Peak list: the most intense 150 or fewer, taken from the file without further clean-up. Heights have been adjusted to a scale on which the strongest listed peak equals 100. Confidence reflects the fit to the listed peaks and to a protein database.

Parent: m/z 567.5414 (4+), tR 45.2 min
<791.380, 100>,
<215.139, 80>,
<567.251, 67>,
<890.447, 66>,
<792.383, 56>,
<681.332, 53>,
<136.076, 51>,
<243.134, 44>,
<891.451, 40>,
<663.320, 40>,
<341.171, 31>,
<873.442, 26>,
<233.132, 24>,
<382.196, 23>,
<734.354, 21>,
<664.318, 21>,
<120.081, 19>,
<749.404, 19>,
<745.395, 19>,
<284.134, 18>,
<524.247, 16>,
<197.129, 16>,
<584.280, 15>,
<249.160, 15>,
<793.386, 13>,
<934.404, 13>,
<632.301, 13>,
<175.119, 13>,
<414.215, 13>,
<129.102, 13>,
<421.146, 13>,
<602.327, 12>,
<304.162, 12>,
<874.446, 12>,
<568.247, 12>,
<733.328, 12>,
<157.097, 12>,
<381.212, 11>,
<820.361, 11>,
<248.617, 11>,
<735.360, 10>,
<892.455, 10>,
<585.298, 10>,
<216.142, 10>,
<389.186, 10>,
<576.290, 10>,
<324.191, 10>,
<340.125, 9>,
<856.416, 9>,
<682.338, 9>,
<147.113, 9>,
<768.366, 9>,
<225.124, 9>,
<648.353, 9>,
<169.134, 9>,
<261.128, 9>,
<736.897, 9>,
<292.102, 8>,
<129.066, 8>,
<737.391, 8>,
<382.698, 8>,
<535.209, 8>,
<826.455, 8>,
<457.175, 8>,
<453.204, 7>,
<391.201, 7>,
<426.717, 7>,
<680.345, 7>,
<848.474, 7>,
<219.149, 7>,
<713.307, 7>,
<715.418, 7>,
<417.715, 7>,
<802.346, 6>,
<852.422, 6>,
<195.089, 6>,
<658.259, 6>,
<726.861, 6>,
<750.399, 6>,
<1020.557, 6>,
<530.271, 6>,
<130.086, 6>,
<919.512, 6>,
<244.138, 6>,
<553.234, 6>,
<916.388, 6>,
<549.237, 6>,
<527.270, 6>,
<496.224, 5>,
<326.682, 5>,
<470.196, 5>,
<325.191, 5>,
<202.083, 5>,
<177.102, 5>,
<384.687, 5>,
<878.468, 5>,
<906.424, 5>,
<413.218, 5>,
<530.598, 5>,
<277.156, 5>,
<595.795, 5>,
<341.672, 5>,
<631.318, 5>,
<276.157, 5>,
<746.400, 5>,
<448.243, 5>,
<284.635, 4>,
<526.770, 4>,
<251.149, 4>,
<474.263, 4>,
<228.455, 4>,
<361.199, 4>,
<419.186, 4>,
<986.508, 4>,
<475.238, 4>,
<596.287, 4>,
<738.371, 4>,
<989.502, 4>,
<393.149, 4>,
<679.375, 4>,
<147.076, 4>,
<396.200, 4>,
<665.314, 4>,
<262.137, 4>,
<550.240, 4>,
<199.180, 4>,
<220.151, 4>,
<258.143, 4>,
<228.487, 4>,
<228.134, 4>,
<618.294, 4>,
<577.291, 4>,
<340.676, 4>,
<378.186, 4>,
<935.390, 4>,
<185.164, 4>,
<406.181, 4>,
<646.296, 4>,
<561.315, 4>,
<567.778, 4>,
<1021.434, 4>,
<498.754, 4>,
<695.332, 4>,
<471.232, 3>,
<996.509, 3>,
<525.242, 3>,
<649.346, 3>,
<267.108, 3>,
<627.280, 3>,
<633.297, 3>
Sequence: SDHLAPSKPADAAQYLQQQAK (confidence 0.90)
Modified residues: none
Formula: C98H155N29O33
Monoisotopic mass: 2266.1342 Da
Precursor error: +1.0 ppm
Backbone bonds with an ion: 10 of 20
Species: Homo sapiens
Order not shown by the fragments: S1-H3, P6-A12, Q18-A20
Peaks accounted for: 129.102 (y1-H2O), 130.086 (y1-NH3), 136.076 (imm Y), 147.113 (y1), 340.125 (b3), 453.204 (b4), 474.263 (y4), 524.247 (b5), 585.298 (y5-NH3), 595.795 (b12^2), 602.327 (y5), 631.318 (b13^2), 695.332 (b14^2), 715.418 (y6), 768.366 (b15-NH3^2), 878.468 (y7), 986.508 (b10-H2O), 989.502 (y8-NH3)
Apparently also in the isolation window: EIVGASTNWR, charge 2, m/z 566.79; its peaks: 175.119 (y1), 243.134 (b2), 361.199 (y2), 475.238 (y3), 576.290 (y4), 663.320 (y5), 734.354 (y6), 791.380 (y7), 890.447 (y8)

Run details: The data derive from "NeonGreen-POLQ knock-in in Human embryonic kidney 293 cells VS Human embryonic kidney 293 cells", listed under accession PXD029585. Origin (species): Homo sapiens. Pull-down of endogenously NeonGreen-tagged DNA polymerase theta (Polθ) from nuclear extracts of HEK-293T knock-in cells to identify its binding partners, compared with the same beads incubated in extracts of untagged parental HEK cells. The study addresses how Polθ repairs DNA double-strand breaks in mitosis and interacts with homologous recombination proteins; three independent experiments were analysed. The sample: strain: HEK-293T; material: nuclear extract; extract: mNeonGreen-Trap immunoprecipitation. The peptides result from digestion with trypsin. Tandem mass spectra were obtained on Orbitrap Exploris 480 by means of HCD fragmentation.